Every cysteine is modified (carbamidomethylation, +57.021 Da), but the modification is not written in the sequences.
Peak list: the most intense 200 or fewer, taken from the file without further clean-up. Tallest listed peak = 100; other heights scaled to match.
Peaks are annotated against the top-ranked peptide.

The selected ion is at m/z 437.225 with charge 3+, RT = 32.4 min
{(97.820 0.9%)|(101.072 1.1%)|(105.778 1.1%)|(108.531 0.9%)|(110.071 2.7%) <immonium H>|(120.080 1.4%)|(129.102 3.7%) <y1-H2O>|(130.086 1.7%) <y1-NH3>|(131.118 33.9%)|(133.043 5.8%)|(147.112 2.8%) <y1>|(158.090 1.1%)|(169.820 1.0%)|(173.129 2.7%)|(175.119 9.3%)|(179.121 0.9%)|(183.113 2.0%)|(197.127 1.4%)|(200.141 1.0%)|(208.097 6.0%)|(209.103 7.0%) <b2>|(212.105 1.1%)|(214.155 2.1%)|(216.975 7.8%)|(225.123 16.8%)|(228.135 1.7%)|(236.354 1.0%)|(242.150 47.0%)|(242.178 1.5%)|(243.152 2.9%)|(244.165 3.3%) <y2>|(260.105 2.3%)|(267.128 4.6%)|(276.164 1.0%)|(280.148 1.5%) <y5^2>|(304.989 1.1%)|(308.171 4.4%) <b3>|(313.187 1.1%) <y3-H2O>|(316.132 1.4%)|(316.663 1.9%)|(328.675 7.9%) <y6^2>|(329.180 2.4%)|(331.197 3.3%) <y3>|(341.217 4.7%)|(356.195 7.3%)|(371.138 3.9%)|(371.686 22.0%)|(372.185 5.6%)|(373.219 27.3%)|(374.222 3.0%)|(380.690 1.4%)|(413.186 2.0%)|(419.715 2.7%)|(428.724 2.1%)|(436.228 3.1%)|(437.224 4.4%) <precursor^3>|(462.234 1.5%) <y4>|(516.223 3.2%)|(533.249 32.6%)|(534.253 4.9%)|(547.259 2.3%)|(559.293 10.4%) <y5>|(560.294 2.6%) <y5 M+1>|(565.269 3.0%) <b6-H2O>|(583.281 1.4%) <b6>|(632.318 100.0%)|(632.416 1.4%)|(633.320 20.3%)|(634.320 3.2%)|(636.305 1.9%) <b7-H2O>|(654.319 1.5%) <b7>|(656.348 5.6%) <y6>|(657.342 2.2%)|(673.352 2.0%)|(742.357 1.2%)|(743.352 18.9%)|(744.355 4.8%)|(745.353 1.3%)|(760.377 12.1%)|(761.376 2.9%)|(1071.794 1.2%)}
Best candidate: AHVSSTAPPMSPK (0.90)
Mods: none
Theoretical neutral mass: 1308.6496 Da
Explained intensity: 13%
Bonds covered: 9 of 12
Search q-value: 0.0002
Neutral mass: 1308.653 Da

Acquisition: The digest was prepared with trypsin. Fragment spectra were generated by HCD and measured on Q Exactive HF-X.